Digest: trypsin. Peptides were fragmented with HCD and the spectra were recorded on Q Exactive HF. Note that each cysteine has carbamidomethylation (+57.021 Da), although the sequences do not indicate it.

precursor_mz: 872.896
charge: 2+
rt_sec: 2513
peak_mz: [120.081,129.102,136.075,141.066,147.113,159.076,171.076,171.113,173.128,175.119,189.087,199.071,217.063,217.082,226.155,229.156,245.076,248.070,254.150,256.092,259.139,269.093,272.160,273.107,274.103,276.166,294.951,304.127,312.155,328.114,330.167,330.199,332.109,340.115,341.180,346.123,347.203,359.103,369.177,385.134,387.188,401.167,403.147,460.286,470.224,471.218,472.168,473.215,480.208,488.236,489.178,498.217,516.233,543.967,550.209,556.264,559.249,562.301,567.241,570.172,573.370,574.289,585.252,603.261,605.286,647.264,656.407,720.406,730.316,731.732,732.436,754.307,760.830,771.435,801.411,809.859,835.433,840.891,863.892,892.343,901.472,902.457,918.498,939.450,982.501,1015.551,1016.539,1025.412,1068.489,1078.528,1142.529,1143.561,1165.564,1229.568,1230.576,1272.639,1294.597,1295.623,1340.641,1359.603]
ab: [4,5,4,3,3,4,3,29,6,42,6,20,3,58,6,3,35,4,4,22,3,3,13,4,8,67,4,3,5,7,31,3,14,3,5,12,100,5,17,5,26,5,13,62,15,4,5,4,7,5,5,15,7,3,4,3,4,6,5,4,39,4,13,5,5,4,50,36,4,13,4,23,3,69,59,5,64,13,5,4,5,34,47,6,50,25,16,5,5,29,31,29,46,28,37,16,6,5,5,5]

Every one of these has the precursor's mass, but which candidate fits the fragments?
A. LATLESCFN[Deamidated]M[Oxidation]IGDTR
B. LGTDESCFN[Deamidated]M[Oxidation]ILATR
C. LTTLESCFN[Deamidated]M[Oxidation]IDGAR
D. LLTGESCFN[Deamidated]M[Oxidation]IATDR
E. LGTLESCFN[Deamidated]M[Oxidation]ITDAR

The answer is B, LGTDESCFN[Deamidated]M[Oxidation]ILATR.

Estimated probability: 99%
Annotated peaks:
y(3)	347.203
y(7)-64	771.435
y(2)	276.166
y(7)	835.433
y(4)	460.286
internal TD	217.082
y(8)	982.501
y(6)-64	656.407
y(8)-64	918.498
y(10)-64	1165.564
y(1)	175.119
y(5)	573.370
y(10) isotope	1230.576
y(6)	720.406
internal DE	245.076
y(9)	1142.529
y(9)-64	1078.528
b(2)	171.113
y(10)	1229.568
b(4)	387.188
internal GTD-18	256.092
internal TD-18	199.071
b(4)-18	369.177
b(5)-18	498.217
internal DES	332.109
internal GTDE	403.147
parent-64^2+	840.891
b(6)-18	585.252
b(3)	272.160
internal TDE	346.123
internal GTD	274.103
b(5)	516.233
internal TDE-18	328.114
internal TD-28	189.087
a(5)	488.236
parent-18^2+	863.892
b(6)	603.261
internal GT	159.076
b(8)-18	892.343
internal CFN[Deamidated]M[Oxidation]	570.172
immonium F	120.081
internal SC	248.070
b(3)-18	254.150
internal GT-18	141.066
y(2)-17	259.139